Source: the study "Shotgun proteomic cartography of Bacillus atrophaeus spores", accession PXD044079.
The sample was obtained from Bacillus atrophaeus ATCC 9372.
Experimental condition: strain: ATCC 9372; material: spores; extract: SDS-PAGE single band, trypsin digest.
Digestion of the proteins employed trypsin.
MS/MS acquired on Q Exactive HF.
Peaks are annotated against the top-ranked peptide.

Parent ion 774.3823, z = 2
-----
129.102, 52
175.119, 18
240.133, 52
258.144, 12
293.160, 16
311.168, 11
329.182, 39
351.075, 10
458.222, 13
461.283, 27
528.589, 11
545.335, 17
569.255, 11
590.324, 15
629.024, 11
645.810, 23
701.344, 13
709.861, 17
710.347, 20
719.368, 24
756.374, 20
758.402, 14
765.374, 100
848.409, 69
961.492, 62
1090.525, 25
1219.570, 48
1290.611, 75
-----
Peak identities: 461.283 -> y4, 590.324 -> y5 +E, 719.368 -> y6 +E, 848.409 -> y7 +E, 961.492 -> y8 +I, 1090.525 -> y9 +E, 1219.570 -> y10 +E, 1290.611 -> y11 +A, 645.810 -> y11 2+, 709.861 -> y12 2+ +K, 258.144 -> b2 +EK, 329.182 -> b3 +A, 458.222 -> b4 +E, 129.102 -> y1-H2O, 701.344 -> y6-H2O, 240.133 -> b2-H2O, 311.168 -> b3-H2O, 569.255 -> b5-H2O, 765.374 -> p-H2O 2+
Putative peptide: EKAEEIEEEARSK
Chance of being right: 99%
Modifications: none
Theoretical neutral mass: 1546.7475 Da
Mass error: +1.7 ppm
Backbone bonds with an ion: 9 of 12
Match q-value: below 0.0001
Organism: Bacillus atrophaeus
Neutral mass: 1546.750 Da